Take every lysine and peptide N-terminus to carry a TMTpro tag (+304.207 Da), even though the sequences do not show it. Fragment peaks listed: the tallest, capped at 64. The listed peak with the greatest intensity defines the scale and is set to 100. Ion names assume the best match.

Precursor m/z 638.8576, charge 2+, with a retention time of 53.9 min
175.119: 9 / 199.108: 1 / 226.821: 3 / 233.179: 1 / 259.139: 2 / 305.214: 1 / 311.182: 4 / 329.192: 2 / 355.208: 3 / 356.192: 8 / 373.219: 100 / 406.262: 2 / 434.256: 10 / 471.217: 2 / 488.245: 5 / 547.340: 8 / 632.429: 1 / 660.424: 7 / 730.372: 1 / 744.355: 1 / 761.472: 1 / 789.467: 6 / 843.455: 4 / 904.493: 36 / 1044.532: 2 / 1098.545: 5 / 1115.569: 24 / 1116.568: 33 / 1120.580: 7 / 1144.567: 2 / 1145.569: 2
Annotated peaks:
mz,ion
175.119,y1 +R
373.219,y3 +PT
488.245,y4 +D
730.372,y6 +LE
843.455,y7 +L
434.256,b1 +E
547.340,b2 +L
660.424,b3 +L
789.467,b4 +E
904.493,b5 +D
259.139,y2-NH3
355.208,y3-H2O
356.192,y3-NH3
471.217,y4-NH3
406.262,a1
632.429,a3
761.472,a4
199.108,PT internal
305.214,intact tag
Ranking:
* ELLEDPTR (99%)
Monoisotopic mass: 1275.6995 Da
Precursor mass error: +0.9 ppm
Bond coverage: 6 of 7
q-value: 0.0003
Measured neutral mass: 1275.701 Da

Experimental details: The digestion used trypsin. Spectrometer: Orbitrap Fusion Lumos.